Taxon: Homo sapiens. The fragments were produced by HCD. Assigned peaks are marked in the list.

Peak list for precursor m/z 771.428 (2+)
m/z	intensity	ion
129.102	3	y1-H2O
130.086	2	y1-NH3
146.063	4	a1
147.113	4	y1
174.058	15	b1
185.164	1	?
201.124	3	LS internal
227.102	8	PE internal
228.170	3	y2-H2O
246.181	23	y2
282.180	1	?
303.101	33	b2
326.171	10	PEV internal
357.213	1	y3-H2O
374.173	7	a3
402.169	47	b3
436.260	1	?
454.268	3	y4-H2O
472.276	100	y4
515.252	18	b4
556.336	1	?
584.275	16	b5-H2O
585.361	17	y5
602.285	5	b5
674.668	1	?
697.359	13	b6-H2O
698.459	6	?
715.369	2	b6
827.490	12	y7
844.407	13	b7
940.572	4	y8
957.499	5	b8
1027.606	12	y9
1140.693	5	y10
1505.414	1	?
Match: [+42.0106]-MEVLSLELIPEVK [firm]
Monoisotopic mass: 1540.8422 Da; Intensity explained: 97%; Backbone bonds with an ion: 11 of 12; Protein: Volume-regulated anion channel subunit LRRC8B (LRRC8B, Q6P9F7); Residues: 442-454